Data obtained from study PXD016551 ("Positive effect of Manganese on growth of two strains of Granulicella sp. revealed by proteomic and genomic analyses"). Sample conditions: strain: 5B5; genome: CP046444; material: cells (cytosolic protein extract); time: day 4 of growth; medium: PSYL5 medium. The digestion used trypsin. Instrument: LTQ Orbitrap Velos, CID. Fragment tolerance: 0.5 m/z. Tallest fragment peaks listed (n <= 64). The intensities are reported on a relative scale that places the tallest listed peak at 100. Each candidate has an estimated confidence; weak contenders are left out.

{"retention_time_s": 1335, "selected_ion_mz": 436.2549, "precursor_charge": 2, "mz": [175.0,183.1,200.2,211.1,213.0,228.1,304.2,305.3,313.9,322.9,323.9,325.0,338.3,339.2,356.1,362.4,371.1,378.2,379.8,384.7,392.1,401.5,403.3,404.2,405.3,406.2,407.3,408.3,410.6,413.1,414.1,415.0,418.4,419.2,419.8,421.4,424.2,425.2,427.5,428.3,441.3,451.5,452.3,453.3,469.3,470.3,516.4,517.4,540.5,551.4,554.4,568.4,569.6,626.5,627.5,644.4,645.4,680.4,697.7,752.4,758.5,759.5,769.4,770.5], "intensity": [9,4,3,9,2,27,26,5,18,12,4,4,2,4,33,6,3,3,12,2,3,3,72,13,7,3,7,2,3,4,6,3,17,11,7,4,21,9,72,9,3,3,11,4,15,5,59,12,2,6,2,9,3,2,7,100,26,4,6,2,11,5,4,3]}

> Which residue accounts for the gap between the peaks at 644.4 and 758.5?
They sit 114.1 apart, and that matches asparagine (N) (residue mass 114.0).

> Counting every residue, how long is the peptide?
Length: 7 residues.

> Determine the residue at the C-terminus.
Arginine [R].

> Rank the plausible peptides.
LNQIVER
Conf.: 99%

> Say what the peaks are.
y1 175.0, a2 200.2, b2-17 211.1, b2 228.1, y2 304.2, y5-18^2 313.9, y5^2 322.9, b3-18 338.3, b3-17 339.2, b3 356.1, y6^2 379.8, y3 403.3, y3 isotope 404.2, p-18^2 427.5, a4 441.3, b4-17 452.3, b4-17 isotope 453.3, b4 469.3, b4 isotope 470.3, y4 516.4, y4 isotope 517.4, b5-17 551.4, b5 568.4, y5-17 627.5, y5 644.4, y5 isotope 645.4, b6-17 680.4, y6 758.5, y6 isotope 759.5

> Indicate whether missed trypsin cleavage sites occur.
Missed sites: 0.